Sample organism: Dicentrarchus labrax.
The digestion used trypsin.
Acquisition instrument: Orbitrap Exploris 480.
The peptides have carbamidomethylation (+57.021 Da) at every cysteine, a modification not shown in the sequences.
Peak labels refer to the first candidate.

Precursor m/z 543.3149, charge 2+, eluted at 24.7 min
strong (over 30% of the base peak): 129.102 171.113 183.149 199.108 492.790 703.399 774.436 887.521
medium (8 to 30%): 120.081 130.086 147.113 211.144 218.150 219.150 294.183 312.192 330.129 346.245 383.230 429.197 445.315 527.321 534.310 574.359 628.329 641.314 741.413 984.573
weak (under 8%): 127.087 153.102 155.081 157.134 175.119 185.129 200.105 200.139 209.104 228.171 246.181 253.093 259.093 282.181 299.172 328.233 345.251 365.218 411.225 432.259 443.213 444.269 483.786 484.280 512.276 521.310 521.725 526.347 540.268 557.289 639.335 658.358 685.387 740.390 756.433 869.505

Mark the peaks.
147.11 y1 | 218.15 y2 | 346.25 y3 | 445.32 y4 | 574.36 y5 | 703.40 y6 | 774.44 y7 | 887.52 y8 | 444.27 y8^2 | 984.57 y9 | 492.79 y9^2 | 199.11 b2 | 312.19 b3 | 383.23 b4 | 512.28 b5 | 641.31 b6 | 740.39 b7 | 129.10 y1-H2O | 130.09 y1-NH3 | 200.14 y2-H2O | 328.23 y3-H2O | 685.39 y6-H2O | 756.43 y7-H2O | 869.51 y8-H2O | 483.79 y9-H2O^2 | 484.28 y9-NH3^2 | 294.18 b3-H2O | 365.22 b4-H2O | 171.11 a2 | 534.31 parent-H2O^2 | 157.13 LA-CO internal | 183.15 PL-CO internal | 185.13 LA internal | 211.14 PL internal | 228.17 VK internal | 259.09 EE internal | 282.18 PLA internal | 330.13 AEE internal | 411.23 PLAE internal | 429.20 AEEV internal | 443.21 LAEE internal | 540.27 PLAEE internal | 639.34 PLAEEV internal

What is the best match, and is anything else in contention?
TPLAEEVKAK [confident, 99%]

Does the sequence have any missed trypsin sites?
1 missed: after K8.

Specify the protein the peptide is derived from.
Apolipoprotein A-I (LOC127362115, A0A8P4GDQ8), residues 239 to 248.